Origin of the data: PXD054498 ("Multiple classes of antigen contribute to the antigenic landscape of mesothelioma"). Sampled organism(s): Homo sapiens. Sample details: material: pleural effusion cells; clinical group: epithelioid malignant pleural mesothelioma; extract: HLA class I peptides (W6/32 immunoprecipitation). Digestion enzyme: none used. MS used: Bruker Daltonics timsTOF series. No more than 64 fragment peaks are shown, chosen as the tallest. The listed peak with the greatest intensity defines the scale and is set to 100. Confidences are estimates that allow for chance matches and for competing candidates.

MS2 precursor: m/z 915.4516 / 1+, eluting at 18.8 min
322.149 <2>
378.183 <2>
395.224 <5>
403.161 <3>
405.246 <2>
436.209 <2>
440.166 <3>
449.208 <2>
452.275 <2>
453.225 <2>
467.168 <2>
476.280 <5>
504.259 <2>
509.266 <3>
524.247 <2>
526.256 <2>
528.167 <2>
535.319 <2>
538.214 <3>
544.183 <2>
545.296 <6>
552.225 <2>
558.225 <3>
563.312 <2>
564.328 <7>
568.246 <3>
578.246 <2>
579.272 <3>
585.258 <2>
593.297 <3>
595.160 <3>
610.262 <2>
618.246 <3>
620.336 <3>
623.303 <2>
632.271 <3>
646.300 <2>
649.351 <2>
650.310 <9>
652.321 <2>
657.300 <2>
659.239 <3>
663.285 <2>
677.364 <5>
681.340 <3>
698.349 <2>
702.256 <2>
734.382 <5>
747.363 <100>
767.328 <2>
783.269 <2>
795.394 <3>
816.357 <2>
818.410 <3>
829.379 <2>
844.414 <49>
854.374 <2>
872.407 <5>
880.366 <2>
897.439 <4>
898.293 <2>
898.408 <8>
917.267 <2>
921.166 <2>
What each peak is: 440.166 is y(5) | 650.310 is y(7) +PI | 747.363 is y(8) +P | 844.414 is y(9) +P | 476.280 is b(5) | 563.312 is b(6) +S | 620.336 is b(7) +G | 677.364 is b(8) +G | 734.382 is b(9) +G | 545.296 is b(6)-H2O | 535.319 is a(6) | 897.439 is precursor-H2O | 898.408 is precursor-NH3 | 395.224 is int PPIS | 405.246 is int PPPI | 509.266 is int PPISGG
Putative IDs:
  APPPISGGGY	secure, 99%
Modified residues: none
Formula: C42H62N10O13
Intensity explained: 65%
Bonds covered: 8 of 9
From protein: Fibrinogen beta chain (FGB, P02675)
Taxon: Homo sapiens
Observed mass: 914.444 Da